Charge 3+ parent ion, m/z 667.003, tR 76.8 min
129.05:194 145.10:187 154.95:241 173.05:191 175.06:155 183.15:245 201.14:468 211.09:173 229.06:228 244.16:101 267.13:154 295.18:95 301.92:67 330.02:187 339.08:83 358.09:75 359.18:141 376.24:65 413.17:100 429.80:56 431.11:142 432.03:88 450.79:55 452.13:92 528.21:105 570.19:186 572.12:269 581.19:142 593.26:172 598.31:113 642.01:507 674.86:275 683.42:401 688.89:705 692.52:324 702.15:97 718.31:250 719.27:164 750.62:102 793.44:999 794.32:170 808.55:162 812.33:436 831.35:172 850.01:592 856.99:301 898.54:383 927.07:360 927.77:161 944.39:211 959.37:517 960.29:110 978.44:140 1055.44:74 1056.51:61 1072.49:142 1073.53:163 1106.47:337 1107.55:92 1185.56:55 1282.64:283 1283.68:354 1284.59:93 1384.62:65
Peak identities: 452.13 y4, 581.19 y5, 718.31 y6, 831.35 y7, 944.39 y8, 1072.49 y9, 358.09 y9 3+, 1185.56 y10, 593.26 y10 2+, 1282.64 y11, 642.01 y11 2+, 692.52 y12 2+, 808.55 y14 2+, 856.99 y15 2+, 173.05 b2, 244.16 b5 2+, 1055.44 b10, 927.07 b17 2+, 129.05 y1-H2O, 683.42 y12-H2O 2+, 154.95 b2-H2O, 145.10 a2, 1056.51 b10 iso1
Peptide: ATNPCETPIQLLHEFGTK (confident)
Mods: none
Calculated mass: 1997.9881 Da
Share of listed intensity explained: 34%
Cleavages seen: 14 of 17
Neutral mass: 1997.987 Da
Order taken from the database: A1-T2, F15-T17

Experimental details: The sample derives from Xenopus laevis. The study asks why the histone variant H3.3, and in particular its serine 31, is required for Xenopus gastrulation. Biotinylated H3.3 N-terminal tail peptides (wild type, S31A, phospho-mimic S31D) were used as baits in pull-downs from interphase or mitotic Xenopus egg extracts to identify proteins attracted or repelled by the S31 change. The sample: material: egg extract; extract: biotinylated H3.3 N-terminal tail peptide pull-down, streptavidin beads. Peptides were produced with trypsin as the protease. Instrument: Orbitrap Fusion (fragmentation by HCD). Low-resolution MS/MS; allow 0.5 m/z on fragment masses.